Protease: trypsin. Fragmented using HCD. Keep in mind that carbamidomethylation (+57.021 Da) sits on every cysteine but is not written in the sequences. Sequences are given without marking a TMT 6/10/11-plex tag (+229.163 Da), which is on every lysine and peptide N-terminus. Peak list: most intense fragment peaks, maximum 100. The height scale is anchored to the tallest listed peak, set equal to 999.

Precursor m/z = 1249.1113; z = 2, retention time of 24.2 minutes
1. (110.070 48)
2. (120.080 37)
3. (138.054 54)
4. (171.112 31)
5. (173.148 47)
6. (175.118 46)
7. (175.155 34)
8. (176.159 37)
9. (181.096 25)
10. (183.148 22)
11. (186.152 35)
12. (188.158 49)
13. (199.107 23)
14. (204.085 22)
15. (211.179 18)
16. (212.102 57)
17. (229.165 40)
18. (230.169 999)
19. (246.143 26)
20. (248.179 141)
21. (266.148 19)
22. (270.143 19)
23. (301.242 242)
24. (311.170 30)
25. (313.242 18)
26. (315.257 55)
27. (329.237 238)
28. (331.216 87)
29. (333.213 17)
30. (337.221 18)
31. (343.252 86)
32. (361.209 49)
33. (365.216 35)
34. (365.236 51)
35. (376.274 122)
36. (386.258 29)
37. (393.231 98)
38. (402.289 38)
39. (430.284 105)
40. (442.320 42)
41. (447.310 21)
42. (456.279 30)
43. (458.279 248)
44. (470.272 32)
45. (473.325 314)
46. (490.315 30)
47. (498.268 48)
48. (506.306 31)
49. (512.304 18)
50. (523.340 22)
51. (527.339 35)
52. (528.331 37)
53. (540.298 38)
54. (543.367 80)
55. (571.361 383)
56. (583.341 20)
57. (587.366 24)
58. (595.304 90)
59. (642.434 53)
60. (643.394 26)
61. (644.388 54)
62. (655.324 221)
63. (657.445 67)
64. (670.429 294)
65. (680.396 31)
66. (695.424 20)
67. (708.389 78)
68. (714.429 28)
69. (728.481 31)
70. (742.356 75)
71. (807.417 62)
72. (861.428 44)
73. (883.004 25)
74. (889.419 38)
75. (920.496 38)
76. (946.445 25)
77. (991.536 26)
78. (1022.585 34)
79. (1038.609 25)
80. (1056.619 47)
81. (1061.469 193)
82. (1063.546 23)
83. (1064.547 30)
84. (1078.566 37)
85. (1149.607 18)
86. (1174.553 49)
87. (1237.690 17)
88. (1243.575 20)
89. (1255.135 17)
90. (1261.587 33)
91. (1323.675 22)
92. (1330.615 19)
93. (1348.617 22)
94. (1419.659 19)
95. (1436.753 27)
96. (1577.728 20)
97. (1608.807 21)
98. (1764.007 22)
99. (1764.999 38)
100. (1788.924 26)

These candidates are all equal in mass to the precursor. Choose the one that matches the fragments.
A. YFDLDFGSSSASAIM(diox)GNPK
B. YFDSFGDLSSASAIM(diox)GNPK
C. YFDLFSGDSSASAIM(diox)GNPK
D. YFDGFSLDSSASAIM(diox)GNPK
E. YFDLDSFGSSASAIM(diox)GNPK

(B)
The number of matched b and y ions is 18 for A, 24 for B, 18 for C, 19 for D and 18 for E.

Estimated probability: 0.90
Fragment matches: 230.169 = whole tag, 473.325 = y2+, 655.324 = b3+, 1061.469 = b7+, 376.274 = y1+, 393.231 = b1+, 742.356 = b4+, 807.417 = y5+, 644.388 = y4+, 365.236 = a1+, 1174.553 = b8+, 861.428 = a5+, 920.496 = y6+, 540.298 = b2+, 889.419 = b5+, 120.080 = imm F, 1078.566 = y8+, 1261.587 = b9+, 1436.753 = y12+, 991.536 = y7+, 946.445 = b6+, 587.366 = y3+, 1323.675 = y11+, 1348.617 = b10+, 1608.807 = y14+, 1577.728 = b13+, 1243.575 = b9-H2O+, 1330.615 = b10-H2O+, 1419.659 = b11+, 1149.607 = y9+, 512.304 = a2+